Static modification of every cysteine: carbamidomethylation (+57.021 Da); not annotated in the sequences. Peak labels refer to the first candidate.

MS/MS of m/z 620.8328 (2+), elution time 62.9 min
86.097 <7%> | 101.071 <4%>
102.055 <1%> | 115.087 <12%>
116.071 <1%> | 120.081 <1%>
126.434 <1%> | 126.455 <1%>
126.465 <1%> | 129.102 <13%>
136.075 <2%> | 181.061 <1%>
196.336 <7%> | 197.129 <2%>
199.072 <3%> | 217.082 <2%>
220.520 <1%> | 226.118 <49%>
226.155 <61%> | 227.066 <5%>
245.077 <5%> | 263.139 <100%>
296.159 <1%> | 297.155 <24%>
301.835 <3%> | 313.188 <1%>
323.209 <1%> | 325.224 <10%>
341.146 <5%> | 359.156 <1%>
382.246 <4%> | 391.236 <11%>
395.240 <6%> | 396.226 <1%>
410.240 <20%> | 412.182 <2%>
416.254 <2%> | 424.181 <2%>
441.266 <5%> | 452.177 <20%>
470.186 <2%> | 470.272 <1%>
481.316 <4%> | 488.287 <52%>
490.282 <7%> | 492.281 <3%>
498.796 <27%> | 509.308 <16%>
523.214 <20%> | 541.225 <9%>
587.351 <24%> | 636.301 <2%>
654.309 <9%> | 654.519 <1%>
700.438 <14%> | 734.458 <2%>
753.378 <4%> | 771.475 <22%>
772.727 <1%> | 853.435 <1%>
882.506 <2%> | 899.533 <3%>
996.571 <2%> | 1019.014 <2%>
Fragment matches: y2 +PF = 263.139 | y3 +K = 391.236 | y4 +P = 488.287 | y5 +V = 587.351 | y6 +L = 700.438 | y7 +A = 771.475 | y8 +Q = 899.533 | y9^2 +P = 498.796 | b2 +ED = 245.077 | b4 +PQ = 470.186 | b5 +A = 541.225 | b6 +L = 654.309 | b7 +V = 753.378 | y4-H2O = 470.272 | y8-NH3 = 882.506 | y9-NH3^2 = 490.282 | b2-H2O = 227.066 | b4-H2O = 452.177 | b5-H2O = 523.214 | b6-H2O = 636.301 | a1 = 102.055 | a2 = 217.082 | int(VP) = 197.129 | int(PQ) = 226.118 | int(PK) = 226.155 | int(PQA) = 297.155 | int(QAL) = 313.188 | int(PKP) = 323.209 | int(VPK) = 325.224 | int(DPQ) = 341.146 | int(PQAL) = 410.240 | int(DPQA) = 412.182 | int(PQALV) = 509.308 | L/I immonium = 86.097 | Q immonium = 101.071 | F immonium = 120.081
Peptide call: EDPQALVPKPF (confidence 0.99)
Molecular formula: C58H89N13O17 | Monoisotopic mass: 1239.6499 Da | Error: +0.9 ppm | Share of listed intensity explained: 86% | Bonds covered: 8 of 10 | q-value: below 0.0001 | Protein's organism: Sordaria macrospora | Residues whose order the peaks leave open: E1-D2, P10-F11

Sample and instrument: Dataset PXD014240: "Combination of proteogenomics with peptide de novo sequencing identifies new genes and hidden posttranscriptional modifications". Source species: Sordaria macrospora. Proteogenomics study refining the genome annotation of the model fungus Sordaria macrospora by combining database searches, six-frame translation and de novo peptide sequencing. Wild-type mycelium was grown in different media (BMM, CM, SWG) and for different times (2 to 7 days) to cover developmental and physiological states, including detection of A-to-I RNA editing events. Experimental condition: strain: R19027 (wild type); genotype: wild type; genome: PRJNA391581; material: mycelium; time: 7 days; medium: BMM liquid medium; method: trypsin digestion, pH 8. The protease used was trypsin.